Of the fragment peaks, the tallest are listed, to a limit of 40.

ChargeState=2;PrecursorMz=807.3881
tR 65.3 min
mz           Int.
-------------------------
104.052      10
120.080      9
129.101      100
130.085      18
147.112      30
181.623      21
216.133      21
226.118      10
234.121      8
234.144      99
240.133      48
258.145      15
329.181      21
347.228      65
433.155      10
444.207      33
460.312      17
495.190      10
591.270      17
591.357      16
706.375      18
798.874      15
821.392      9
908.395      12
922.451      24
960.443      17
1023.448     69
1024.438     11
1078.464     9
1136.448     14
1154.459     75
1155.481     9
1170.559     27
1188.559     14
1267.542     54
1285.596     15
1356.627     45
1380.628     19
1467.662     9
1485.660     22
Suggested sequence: KEADFTTDDMILSK, 0.99
Mods: none
Molecular formula: C69H112N16O26S
Theoretical neutral mass: 1612.7654 Da
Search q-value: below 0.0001
Neutral mass: 1612.762 Da
Order taken from the database: none
Ion assignments: {"y1": 147.11, "y2": 234.14, "y3": 347.23, "y4": 460.31, "y5": 591.36, "y6": 706.38, "y7": 821.39, "y8": 922.45, "y10": 1170.56, "y11": 1285.60, "y12": 1356.63, "y13": 1485.66, "b2": 258.15, "b3": 329.18, "b4": 444.21, "b5": 591.27, "b8": 908.40, "b10": 1154.46, "b11": 1267.54, "b12": 1380.63, "b13": 1467.66, "y1-18": 129.10, "y1-17": 130.09, "y2-18": 216.13, "b2-18": 240.13, "b10-18": 1136.45, "precursor-17^2+": 798.87, "TTDD internal": 433.16, "imm(M)": 104.05, "imm(F)": 120.08}

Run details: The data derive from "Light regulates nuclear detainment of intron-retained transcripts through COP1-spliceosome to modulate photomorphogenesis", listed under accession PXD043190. Species sampled: Arabidopsis thaliana. Sample conditions: genotype: DCS1 overexpression (YFP tag); treatment: immunoprecipitation bait DCS1 (YFP tag). The proteins had been digested by trypsin. Spectra were recorded on Orbitrap Fusion using HCD fragmentation.